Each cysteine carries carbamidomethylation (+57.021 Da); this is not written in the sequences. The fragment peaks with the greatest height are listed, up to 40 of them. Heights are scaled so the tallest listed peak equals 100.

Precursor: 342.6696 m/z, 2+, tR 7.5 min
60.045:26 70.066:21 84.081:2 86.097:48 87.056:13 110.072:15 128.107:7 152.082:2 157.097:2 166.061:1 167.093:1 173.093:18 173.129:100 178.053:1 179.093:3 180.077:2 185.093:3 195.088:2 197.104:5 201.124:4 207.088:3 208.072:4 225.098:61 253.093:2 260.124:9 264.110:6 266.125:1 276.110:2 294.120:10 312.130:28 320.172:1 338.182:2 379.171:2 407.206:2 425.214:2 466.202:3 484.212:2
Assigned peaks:
internal SL-CO: 173.129
b2+: 225.098
immonium L/I: 86.097
immonium S: 60.045
immonium P: 70.066
y2+: 173.093
immonium H: 110.072
y3+: 260.124
a2+: 197.104
internal SL: 201.124
internal SP: 185.093
b2-H2O+: 207.088
b4+: 425.214
b4-H2O+: 407.206
b3+: 338.182
internal SP-CO: 157.097
b3-H2O+: 320.172
Ranked matches:
- HSLSSPG (confidence 90%)
Elemental formula: C28H45N9O11 | Intensity explained: 77% | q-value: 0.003 | Order taken from the database: H1-S2, P6-G7

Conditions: Organism(s): Glycine max. Recorded for this sample: strain: Williams 82; material: stem; genotype: GmIFS2-YFP transgenic; treatment: Sclerotinia sclerotiorum infection; extract: anti-GFP co-immunoprecipitation. The proteins had been digested by trypsin. Acquisition was done on Q Exactive.